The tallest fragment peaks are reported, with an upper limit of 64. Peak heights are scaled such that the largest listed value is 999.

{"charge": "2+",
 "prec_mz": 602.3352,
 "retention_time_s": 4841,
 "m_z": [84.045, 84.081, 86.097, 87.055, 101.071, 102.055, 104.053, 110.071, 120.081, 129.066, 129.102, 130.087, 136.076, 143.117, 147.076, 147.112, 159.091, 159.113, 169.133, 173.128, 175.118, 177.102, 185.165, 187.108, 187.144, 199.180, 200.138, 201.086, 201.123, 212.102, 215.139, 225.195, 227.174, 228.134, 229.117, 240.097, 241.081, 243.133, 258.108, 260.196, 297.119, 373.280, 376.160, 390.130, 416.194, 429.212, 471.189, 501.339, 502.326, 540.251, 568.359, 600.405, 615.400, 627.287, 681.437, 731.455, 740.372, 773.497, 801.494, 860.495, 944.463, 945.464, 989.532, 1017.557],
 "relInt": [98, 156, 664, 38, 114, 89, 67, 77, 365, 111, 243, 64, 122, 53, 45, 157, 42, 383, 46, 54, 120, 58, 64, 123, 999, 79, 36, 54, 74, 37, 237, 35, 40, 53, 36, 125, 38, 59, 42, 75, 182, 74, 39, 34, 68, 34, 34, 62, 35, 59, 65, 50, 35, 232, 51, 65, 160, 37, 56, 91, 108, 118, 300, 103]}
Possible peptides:
1. TIEEMVQLLK (0.99)
Modifications: none | Chemical formula: C53H94N12O17S | Monoisotopic mass: 1202.6581 Da | Error: -1.8 ppm | Share of listed intensity explained: 55% | Bond coverage: 8 of 9 | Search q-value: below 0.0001 | Protein's organism: Nasonia vitripennis
Annotated peaks: 84.045 imm E-H2O, 84.081 imm K-NH3, 86.097 imm L/I, 101.071 imm Q, 102.055 imm E, 104.053 imm M, 129.102 y1-H2O+, 130.087 y1-NH3+, 147.112 y1+, 187.144 a2+, 199.180 internal LL-CO, 200.138 internal VQ-CO, 215.139 b2+, 227.174 internal LL, 228.134 internal VQ, 243.133 internal IE, 260.196 y2+, 373.280 y3+, 390.130 internal EEM, 501.339 y4+, 600.405 y5+, 731.455 y6+, 860.495 y7+, 944.463 b8+, 945.464 b8+ 13C, 989.532 y8+

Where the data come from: The sample derives from Nasonia vitripennis. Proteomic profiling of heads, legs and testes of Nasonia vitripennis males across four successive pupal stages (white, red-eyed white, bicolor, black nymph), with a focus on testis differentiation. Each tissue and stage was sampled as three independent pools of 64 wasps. Proteolytic enzyme: trypsin. These spectra were measured on Q Exactive HF.